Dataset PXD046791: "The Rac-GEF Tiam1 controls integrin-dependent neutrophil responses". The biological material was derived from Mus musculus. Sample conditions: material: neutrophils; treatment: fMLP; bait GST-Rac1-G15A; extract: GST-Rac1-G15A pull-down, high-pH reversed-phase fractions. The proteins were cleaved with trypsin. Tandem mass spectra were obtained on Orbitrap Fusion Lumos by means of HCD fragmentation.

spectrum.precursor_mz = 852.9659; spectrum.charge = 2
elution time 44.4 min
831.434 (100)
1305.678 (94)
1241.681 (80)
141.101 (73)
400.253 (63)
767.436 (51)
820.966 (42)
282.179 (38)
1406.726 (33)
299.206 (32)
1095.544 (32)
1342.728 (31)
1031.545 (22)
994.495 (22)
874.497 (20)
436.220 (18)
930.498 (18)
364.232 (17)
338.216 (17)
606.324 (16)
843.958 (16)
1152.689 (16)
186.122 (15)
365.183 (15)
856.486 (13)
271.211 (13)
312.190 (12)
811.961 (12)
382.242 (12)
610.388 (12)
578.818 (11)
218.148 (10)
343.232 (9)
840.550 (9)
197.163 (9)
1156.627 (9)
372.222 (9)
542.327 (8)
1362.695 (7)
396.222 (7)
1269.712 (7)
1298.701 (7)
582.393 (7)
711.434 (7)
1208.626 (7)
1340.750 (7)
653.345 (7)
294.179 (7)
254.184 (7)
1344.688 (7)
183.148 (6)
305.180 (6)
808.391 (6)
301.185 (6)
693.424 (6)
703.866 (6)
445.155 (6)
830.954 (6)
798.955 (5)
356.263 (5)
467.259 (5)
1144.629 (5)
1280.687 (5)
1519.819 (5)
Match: K(+57.02)LTPITYPQGLAM(+15.99)AK
Conf.: 85%
Other candidates: (+57.02)-KLTPITYPQGLAM(+15.99)AK [5%]
Elemental formula: C77H129N19O22S | Theoretical neutral mass: 1703.9280 Da | Cleavages seen: 12 of 14 | From protein: Ras-related C3 botulinum toxin substrate 1 (Rac1, P63001) | Location: 133-147 | Precursor neutral mass: 1703.917 Da
Ion assignments under the best match: 218.148 y(2), 271.211 a(2), 282.179 b(2)-NH3, 294.179 int(LTP-H2O), 299.206 b(2), 301.185 y(3)-CH4SO, 312.190 int(LTP), 365.183 y(3), 372.222 y(4)-CH4SO, 382.242 b(3)-H2O, 396.222 int(PQGL), 400.253 b(3), 436.220 y(4), 467.259 int(PQGLA), 542.327 y(6)-CH4SO, 578.818 b(10) 2+, 582.393 a(5), 606.324 y(6), 610.388 b(5), 653.345 y(12) 2+, 693.424 b(6)-H2O, 703.866 y(13) 2+, 711.434 b(6), 767.436 y(8)-CH4SO, 820.966 prec-CH4SO 2+, 831.434 y(8), 843.958 prec-H2O 2+, 856.486 b(7)-H2O, 874.497 b(7), 930.498 y(9)-CH4SO, 994.495 y(9), 1031.545 y(10)-CH4SO, 1095.544 y(10), 1144.629 y(11)-CH4SO, 1156.627 b(10), 1208.626 y(11), 1241.681 y(12)-CH4SO, 1269.712 b(11), 1305.678 y(12), 1340.750 b(12), 1342.728 y(13)-CH4SO, 1406.726 y(13), 1519.819 y(14)